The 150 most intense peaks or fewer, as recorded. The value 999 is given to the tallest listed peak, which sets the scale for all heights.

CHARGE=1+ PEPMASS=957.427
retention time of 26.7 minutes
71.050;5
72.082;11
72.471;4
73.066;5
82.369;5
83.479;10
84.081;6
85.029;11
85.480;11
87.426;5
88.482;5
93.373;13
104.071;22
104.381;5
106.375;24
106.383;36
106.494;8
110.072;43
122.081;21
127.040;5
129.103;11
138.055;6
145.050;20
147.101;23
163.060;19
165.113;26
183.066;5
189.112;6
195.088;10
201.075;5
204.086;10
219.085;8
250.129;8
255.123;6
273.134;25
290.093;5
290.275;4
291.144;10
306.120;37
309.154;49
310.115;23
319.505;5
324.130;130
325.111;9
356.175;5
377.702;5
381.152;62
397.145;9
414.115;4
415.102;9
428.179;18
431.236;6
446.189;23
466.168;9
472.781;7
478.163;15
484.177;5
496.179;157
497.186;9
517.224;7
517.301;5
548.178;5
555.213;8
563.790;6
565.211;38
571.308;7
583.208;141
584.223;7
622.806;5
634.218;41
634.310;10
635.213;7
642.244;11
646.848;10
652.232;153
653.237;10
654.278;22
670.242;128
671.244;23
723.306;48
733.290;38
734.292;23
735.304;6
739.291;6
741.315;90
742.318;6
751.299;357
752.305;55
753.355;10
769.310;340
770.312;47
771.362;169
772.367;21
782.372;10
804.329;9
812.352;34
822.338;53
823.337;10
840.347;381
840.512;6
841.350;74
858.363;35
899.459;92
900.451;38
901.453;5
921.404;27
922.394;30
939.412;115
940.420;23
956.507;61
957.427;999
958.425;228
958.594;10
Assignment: GEHGDSSVAV
Confidence in the match: 99%
Mods: none
From protein: L-lactate dehydrogenase B chain (LDHB, P07195)
Species: Homo sapiens
Annotation: y(7) 634.310, y(8) 771.362, b(3) 324.130, b(4) 381.152, b(5) 496.179, b(6) 583.208, b(7) 670.242, b(8) 769.310, b(9) 840.347, y(8)-18 753.355, b(5)-18 478.163, b(7)-18 652.232, b(8)-18 751.299, b(9)-18 822.338, a(6) 555.213, a(7) 642.244, a(8) 741.315, a(9) 812.352, precursor-18 939.412, precursor 957.427, int HG 195.088, int HGD 310.115, int HGDS 397.145, immonium V 72.082, immonium H 110.072, b(5) M+1 497.186, b(7)-18 M+1 653.237, b(7) M+1 671.244, a(8) M+1 742.318, b(8)-18 M+1 752.305, b(8) M+1 770.312, y(8) M+1 772.367, b(9)-18 M+1 823.337, b(9) M+1 841.350, precursor-18 M+1 940.420, precursor M+1 958.425

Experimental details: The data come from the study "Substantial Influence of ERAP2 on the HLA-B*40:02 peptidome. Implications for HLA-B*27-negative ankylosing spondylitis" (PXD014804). The specimen is from Homo sapiens. The peptides went into the measurement without being digested by a protease. Fragmentation was carried out by HCD, with Q Exactive as the instrument.